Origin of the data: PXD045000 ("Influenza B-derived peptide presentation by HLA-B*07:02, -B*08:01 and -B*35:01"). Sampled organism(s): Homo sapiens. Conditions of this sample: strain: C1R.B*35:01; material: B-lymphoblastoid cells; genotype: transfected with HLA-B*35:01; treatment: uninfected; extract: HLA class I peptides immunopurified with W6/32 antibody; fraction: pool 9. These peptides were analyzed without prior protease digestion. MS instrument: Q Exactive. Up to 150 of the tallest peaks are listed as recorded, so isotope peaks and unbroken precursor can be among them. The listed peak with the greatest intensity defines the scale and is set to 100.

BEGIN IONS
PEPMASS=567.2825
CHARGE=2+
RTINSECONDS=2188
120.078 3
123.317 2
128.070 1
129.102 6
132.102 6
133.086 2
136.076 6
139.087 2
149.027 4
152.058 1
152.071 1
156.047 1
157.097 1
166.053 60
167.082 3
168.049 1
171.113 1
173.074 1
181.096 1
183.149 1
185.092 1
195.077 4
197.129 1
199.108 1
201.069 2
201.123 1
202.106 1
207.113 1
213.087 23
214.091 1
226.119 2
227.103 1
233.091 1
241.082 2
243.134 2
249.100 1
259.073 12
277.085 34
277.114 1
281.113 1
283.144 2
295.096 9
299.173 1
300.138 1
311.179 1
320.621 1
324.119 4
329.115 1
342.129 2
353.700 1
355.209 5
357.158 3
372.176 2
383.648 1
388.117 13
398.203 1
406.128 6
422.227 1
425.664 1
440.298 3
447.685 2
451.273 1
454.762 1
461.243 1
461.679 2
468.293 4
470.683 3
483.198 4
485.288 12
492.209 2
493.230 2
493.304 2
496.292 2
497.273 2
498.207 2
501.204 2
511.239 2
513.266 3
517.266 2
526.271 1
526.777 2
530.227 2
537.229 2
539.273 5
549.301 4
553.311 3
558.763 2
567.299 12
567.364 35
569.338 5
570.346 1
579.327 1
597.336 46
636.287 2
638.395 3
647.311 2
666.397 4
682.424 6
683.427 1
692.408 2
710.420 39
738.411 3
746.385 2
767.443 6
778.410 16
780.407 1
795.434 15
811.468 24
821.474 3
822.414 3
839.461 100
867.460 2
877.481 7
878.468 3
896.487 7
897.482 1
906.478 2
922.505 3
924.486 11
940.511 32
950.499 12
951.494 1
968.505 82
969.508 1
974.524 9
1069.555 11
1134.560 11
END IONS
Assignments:
mz,ion
166.053,y1
295.096,y2
199.108,b2
355.209,b3
468.293,b4
597.336,b5
299.173,b5++
710.420,b6
839.461,b7
968.505,b8
277.085,y2-H2O
406.128,y3-H2O
181.096,b2-H2O
579.327,b5-H2O
692.408,b6-H2O
950.499,b8-H2O
171.113,a2
440.298,a4
569.338,a5
682.424,a6
811.468,a7
940.511,a8
558.763,precursor-NH3++
243.134,IE internal
372.176,ELE internal
496.292,PRIE internal
738.411,PRIELE internal
570.346,a5 13C
683.427,a6 13C
969.508,b8 13C
Ranking: {"TPRIELEEM(+15.99)": "high"}
Mods: oxidation on M9
Calculated monoisotopic mass: 1132.5434 Da
Bonds covered: 7 of 8
Neutral mass: 1132.550 Da